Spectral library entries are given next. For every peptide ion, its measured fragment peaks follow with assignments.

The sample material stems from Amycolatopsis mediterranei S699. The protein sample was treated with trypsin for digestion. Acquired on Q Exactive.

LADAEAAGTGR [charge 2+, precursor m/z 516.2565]
(72.081, 10)
(74.060, 11) [imm(T)]
(84.045, 45) [imm(E-H2O)]
(84.081, 20)
(86.097, 93) [imm(L/I)]
(101.071, 23)
(102.055, 82) [imm(E)]
(112.087, 8) [imm(R-NH3)]
(129.102, 24)
(130.050, 8)
(130.086, 9)
(147.113, 20)
(157.133, 32) [a2]
(159.076, 11)
(175.118, 34) [y1]
(185.092, 9)
(185.128, 22) [b2]
(187.071, 12)
(197.128, 92)
(201.087, 9)
(207.814, 9)
(212.103, 18)
(221.128, 31)
(228.181, 9)
(249.123, 9)
(256.176, 28)
(272.170, 13)
(300.154, 21) [b3]
(328.681, 14)
(331.197, 21)
(372.697, 25)
(375.197, 10)
(390.209, 12) [y4]
(392.712, 8)
(397.173, 9)
(413.191, 10)
(414.196, 18)
(421.705, 8)
(422.251, 18)
(432.244, 8)
(440.261, 23)
(461.247, 15) [y5]
(464.247, 100)
(474.269, 17)
(494.756, 21)
(532.282, 40) [y6]
(541.310, 16)
(569.303, 69)
(603.308, 17)
(639.333, 26)
(647.336, 17)
(656.353, 10)
(661.325, 20) [y7]
(670.350, 22)
(698.343, 49)
(714.340, 29)
(726.376, 9)
(731.365, 37)
(733.303, 15)
(744.389, 29)
(761.326, 8)
(842.393, 13)
(847.386, 35) [y9]
(918.425, 13) [y10]
Posterior probability: 90%

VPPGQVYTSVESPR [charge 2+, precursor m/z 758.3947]
(126.055, 2)
(129.102, 2)
(161.092, 2)
(169.133, 19) [a2]
(178.053, 10)
(197.128, 14) [b2]
(208.877, 3)
(208.898, 3)
(210.025, 3)
(283.140, 2) [int PGQ]
(359.203, 4) [y3]
(479.256, 3) [b5]
(578.333, 1) [b6]
(660.330, 11) [y12(2+)]
(674.340, 3) [y6]
(682.335, 2)
(700.350, 2) [y13-NH3(2+)]
(708.859, 100) [y13(2+)]
(775.387, 3) [y7]
(938.458, 14) [y8]
(1037.521, 9) [y9]
(1131.507, 2)
(1222.594, 6) [y11]
(1319.661, 47) [y12]
Posterior probability: 99%

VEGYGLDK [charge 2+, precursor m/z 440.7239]
(70.066, 4)
(72.081, 100) [imm(V)]
(74.024, 3)
(84.081, 2) [imm(K-NH3)]
(86.097, 12) [imm(L/I)]
(88.040, 10) [imm(D)]
(102.055, 2) [imm(E)]
(110.072, 2)
(116.034, 5)
(120.081, 8)
(129.102, 4) [y1-H2O]
(134.045, 36)
(136.076, 7) [imm(Y)]
(143.118, 3)
(171.076, 21)
(173.128, 2)
(175.119, 3)
(185.165, 5)
(193.097, 7)
(201.123, 9) [a2]
(213.159, 2)
(219.149, 4)
(228.098, 2)
(229.118, 4) [b2]
(233.112, 7)
(254.149, 6)
(262.139, 3) [y2]
(264.133, 4)
(272.160, 7)
(274.187, 3)
(292.129, 2)
(341.180, 2)
(353.217, 11)
(371.229, 5)
(406.207, 3)
(424.219, 3)
(432.244, 3) [y4]
(473.245, 3)
(495.294, 3)
(504.277, 2)
(505.276, 5)
(513.301, 4)
(523.288, 9)
(541.297, 13)
(587.333, 4)
(612.370, 3)
(618.314, 2)
(632.298, 2)
(640.362, 2)
(652.328, 10) [y6]
(658.366, 2)
(667.339, 4)
(763.360, 1) [y7-H2O]
(781.371, 3) [y7]
Posterior probability: 95%